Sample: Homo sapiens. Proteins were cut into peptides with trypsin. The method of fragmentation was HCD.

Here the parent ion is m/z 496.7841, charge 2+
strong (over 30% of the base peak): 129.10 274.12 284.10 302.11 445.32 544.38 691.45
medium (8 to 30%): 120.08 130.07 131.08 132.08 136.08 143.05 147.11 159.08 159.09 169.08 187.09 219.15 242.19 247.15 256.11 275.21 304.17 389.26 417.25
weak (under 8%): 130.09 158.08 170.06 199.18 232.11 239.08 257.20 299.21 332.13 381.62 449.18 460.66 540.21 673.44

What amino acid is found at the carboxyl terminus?
K, that is, lysine.

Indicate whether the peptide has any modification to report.
Yes, this peptide carries deamidation on N1.

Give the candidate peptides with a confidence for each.
N(deam)WFVGLKK [near certain, 99%]

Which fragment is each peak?
120.08 (immonium F) | 129.10 (y1-H2O) | 130.09 (y1-NH3) | 147.11 (y1) | 159.09 (immonium W) | 219.15 (internal FV-CO) | 242.19 (internal LK) | 247.15 (internal FV) | 257.20 (y2-H2O) | 274.12 (a2) | 275.21 (y2) | 284.10 (b2-H2O) | 299.21 (internal GLK) | 302.11 (b2) | 304.17 (internal FVG) | 417.25 (internal FVGL) | 445.32 (y4) | 449.18 (b3) | 544.38 (y5) | 691.45 (y6)

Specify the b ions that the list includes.
b2 and b3.